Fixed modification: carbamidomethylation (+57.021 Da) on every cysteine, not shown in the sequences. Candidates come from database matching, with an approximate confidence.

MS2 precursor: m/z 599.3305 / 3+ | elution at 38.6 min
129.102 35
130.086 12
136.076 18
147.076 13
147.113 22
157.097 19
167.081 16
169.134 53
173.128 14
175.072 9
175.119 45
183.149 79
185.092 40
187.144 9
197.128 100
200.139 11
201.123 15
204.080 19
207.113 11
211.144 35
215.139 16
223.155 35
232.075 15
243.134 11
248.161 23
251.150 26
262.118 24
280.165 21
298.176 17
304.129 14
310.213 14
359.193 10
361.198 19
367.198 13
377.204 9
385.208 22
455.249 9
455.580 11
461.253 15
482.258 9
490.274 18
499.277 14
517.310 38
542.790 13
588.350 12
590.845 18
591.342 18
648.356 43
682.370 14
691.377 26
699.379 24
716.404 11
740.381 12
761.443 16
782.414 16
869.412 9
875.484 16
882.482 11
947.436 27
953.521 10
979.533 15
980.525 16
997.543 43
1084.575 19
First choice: AFLTGVDPILGHQ(deam)LSAR [30%]; alternatively SKRSYSLSELSVLQAK [15%]; alternatively something else [55%]
The evidence is split between these peptides.
Precursor neutral mass: 1794.970 Da
Ion assignments (first sequence):
mz,ion
175.119,y1
385.208,y7²⁺
882.482,y8
682.370,y13²⁺
490.274,b5

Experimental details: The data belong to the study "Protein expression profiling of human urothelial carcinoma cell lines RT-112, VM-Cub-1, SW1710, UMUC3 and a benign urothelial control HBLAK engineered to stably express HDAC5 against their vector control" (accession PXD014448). The sample is from Homo sapiens. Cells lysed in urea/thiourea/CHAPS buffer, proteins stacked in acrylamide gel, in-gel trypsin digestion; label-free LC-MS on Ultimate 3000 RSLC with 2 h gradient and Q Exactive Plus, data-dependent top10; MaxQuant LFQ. The sample: strain: RT-112; material: cultured cells; genotype: empty vector control; health: urothelial carcinoma; medium: DMEM GlutaMAX with 10% fetal calf serum. The protease used was trypsin. Fragmentation | HCD.